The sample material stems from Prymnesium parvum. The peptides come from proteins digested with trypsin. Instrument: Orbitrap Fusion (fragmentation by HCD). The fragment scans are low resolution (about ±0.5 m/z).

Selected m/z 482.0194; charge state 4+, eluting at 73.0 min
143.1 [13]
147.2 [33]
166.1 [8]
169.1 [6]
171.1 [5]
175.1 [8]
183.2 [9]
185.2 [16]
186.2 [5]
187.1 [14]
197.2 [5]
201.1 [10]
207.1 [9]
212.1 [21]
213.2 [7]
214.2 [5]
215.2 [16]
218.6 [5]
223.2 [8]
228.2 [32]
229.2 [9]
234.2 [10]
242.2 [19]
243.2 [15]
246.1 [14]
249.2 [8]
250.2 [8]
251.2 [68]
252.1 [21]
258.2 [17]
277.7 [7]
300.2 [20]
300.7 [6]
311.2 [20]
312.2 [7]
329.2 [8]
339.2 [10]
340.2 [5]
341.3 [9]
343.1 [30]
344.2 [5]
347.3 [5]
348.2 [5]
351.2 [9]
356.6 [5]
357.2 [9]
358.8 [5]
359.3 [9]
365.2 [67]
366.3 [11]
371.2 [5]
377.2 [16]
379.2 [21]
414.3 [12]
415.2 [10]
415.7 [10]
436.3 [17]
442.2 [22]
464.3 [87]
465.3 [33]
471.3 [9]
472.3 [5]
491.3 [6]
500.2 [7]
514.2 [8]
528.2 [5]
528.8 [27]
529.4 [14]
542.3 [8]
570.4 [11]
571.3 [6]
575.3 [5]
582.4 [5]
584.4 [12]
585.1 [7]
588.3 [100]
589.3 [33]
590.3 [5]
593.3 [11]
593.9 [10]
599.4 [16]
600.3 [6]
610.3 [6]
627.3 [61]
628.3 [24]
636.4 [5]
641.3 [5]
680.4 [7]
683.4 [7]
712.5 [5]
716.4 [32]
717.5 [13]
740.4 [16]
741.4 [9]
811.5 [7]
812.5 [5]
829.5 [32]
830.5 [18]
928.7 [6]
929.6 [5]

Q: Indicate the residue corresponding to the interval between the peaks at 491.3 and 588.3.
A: The spacing comes out at 97.0. That corresponds to proline (P), residue mass 97.1.

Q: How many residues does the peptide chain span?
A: Residues: 17.

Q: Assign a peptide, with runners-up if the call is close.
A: LHNVYLEGAVLKPNMVK
Confidence: 0.99
Other possibilities: n/a

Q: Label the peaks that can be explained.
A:
147.2 y(1)
183.2 b(3)++
223.2 a(2)
228.2 y(2)-H2O
246.1 y(2) or y(4)++
251.2 b(2)
348.2 b(3)-NH3
358.8 y(6)++
365.2 b(3)
366.3 b(3) M+1
377.2 y(3)
436.3 a(4)
464.3 b(4)
465.3 b(4) M+1
491.3 y(4)
528.8 y(10)++
570.4 y(5)-H2O
588.3 y(5)
589.3 y(5) M+1
593.3 y(11)++
610.3 b(5)-NH3
627.3 b(5)
628.3 b(5) M+1
716.4 y(6)
717.5 y(6) M+1
740.4 b(6)
741.4 b(6) M+1
811.5 y(7)-H2O
829.5 y(7)
830.5 y(7) M+1
928.7 y(8)

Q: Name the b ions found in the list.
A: b2, b3, b4, b5 and b6.

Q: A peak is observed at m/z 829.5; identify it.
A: The identity of the m/z 829.5 peak is y(7): the last 7 residues (LKPNMVK), charge 1+.